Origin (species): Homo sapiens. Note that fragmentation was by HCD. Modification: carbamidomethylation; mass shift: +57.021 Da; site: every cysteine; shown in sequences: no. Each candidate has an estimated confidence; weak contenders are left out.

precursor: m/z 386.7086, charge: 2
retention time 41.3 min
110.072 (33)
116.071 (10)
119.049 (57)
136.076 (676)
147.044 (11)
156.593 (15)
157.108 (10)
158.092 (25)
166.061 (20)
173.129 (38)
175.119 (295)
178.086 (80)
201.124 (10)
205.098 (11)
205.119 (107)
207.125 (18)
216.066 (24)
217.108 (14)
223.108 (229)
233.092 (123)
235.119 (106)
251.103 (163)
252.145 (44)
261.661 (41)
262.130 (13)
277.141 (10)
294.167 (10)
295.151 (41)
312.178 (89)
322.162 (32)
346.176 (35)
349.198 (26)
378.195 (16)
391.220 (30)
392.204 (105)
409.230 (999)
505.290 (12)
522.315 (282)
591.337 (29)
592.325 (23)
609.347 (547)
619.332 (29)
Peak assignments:
175.119,y(1)
312.178,y(2)
409.230,y(3)
522.315,y(4)
261.661,y(4)(2+)
609.347,y(5)
251.103,b(2)
157.108,y(1)-H2O
158.092,y(1)-NH3
294.167,y(2)-H2O
295.151,y(2)-NH3
391.220,y(3)-H2O
392.204,y(3)-NH3
505.290,y(4)-NH3
591.337,y(5)-H2O
592.325,y(5)-NH3
233.092,b(2)-H2O
346.176,b(3)-H2O
223.108,a(2)
378.195,precursor-NH3(2+)
173.129,internal-SL-CO
201.124,internal-SL
207.125,internal-PH-CO
235.119,internal-PH
110.072,H immonium
136.076,Y immonium
Assignment: YSLPHR, probability 0.50 / YSIPHR, probability 0.50
Precursor neutral mass: 771.403 Da